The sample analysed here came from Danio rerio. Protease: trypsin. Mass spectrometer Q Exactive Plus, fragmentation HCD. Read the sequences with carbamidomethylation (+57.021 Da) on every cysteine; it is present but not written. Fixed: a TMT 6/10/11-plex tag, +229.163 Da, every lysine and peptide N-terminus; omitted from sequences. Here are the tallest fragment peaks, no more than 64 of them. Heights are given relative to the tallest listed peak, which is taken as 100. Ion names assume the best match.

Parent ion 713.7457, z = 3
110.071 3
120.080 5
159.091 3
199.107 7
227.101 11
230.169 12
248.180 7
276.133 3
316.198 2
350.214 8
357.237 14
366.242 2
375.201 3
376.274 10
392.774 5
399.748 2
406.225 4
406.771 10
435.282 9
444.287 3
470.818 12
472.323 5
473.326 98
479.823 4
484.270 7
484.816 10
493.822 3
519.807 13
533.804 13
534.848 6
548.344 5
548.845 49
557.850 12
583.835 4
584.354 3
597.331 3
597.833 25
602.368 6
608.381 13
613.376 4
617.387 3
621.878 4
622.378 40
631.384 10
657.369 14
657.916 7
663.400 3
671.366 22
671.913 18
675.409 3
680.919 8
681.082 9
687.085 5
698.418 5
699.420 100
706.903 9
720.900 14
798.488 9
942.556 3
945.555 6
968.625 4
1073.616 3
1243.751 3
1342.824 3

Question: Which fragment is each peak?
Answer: 376.27 y1 +K, 473.33 y2 +P, 602.37 y3 +E, 699.42 y4 +P, 350.21 y4^2, 798.49 y5 +V, 399.75 y5^2, 945.56 y6 +F, 1073.62 y7 +Q, 406.23 b3^2 +KGS[Phospho], 484.27 b5^2 +VG, 533.80 b6^2 +V, 597.83 b7^2 +Q, 671.37 b8^2 +F, 720.90 b9^2 +V, 584.35 y3-H2O, 357.24 b3-H3PO4^2, 406.77 b4-H3PO4^2, 435.28 b5-H3PO4^2, 968.63 b6-H3PO4, 484.82 b6-H3PO4^2, 548.85 b7-H3PO4^2, 1243.75 b8-H3PO4, 622.38 b8-H3PO4^2, 1342.82 b9-H3PO4, 671.91 b9-H3PO4^2, 681.08 precursor-H3PO4^3, 199.11 int PE-CO, 227.10 int PE, 276.13 int QF, 375.20 int VQF, 120.08 imm F, 230.17 tag ion

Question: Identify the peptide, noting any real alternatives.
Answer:
1) KGS[Phospho]VGVQFVPEPK: very high, 99%

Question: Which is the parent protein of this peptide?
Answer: Phosphatase and actin regulator 4 (phactr4a, A0AB13A991), residues 397 to 409.

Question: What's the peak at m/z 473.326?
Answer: It is y2 at m/z 473.326: the last 2 residues (PK), charge 1+.

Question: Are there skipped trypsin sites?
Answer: The sequence shows 1: after K1.

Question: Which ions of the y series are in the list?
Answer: y1, y2, y3, y4, y5, y6 and y7.